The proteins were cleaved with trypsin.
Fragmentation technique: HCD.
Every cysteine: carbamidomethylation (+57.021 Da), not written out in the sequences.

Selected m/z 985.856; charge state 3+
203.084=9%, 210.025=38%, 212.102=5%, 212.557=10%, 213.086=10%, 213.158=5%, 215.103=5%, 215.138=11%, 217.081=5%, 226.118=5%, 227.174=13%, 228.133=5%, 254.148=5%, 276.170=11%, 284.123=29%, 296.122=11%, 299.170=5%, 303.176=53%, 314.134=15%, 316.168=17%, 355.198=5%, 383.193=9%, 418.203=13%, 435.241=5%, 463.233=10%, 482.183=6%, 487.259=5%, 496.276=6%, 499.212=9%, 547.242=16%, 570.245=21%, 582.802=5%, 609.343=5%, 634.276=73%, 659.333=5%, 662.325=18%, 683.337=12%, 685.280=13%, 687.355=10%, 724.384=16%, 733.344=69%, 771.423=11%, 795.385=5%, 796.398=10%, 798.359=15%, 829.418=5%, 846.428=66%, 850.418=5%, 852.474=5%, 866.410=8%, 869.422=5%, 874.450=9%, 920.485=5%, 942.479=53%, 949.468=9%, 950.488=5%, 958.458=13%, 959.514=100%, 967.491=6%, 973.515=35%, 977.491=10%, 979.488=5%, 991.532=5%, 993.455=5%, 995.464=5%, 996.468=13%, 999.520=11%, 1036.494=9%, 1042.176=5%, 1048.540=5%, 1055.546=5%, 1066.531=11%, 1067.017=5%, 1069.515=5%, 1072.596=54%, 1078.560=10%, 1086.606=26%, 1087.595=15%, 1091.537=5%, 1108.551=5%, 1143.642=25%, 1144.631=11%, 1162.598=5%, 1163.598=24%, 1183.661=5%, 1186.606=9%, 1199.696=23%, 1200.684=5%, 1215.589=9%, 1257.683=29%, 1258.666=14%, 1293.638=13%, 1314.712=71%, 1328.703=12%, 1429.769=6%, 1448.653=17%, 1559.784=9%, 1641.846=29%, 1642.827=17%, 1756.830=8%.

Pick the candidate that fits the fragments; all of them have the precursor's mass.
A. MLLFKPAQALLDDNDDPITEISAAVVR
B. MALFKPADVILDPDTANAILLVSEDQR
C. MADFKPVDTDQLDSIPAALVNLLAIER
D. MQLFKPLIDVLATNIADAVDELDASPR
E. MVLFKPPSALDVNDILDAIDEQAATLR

Which one? B, MALFKPADVILDPDTANAILLVSEDQR. Matched b and y ions per candidate: 1 for A, 24 for B, 2 for C, 2 for D and 2 for E.

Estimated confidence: 99%
Interpreted peaks:
* 203.084 = b2
* 213.086 = int(DP)
* 213.158 = int(VI)
* 215.103 = int(DV)
* 217.081 = int(DT)
* 227.174 = int(IL)
* 276.170 = int(FK)
* 284.123 = int(PAD)
* 296.122 = int(PDT-H2O)
* 299.170 = int(NAI)
* 303.176 = y2
* 314.134 = int(PDT)
* 316.168 = b3
* 383.193 = int(PADV)
* 418.203 = y3
* 435.241 = a4
* 463.233 = b4
* 487.259 = b9++
* 496.276 = int(PADVI)
* 499.212 = int(PDTAN)
* 547.242 = y4
* 634.276 = y5
* 733.344 = y6
* 829.418 = y7-NH3
* 846.428 = y7
* 874.450 = b8
* 942.479 = b18++
* 959.514 = y8
* 973.515 = b9
* 1055.546 = b20++
* 1072.596 = y9
* 1086.606 = b10
* 1143.642 = y10
* 1199.696 = b11
* 1257.683 = y11
* 1314.712 = b12
* 1328.703 = y12
* 1429.769 = y13
* 1641.846 = y15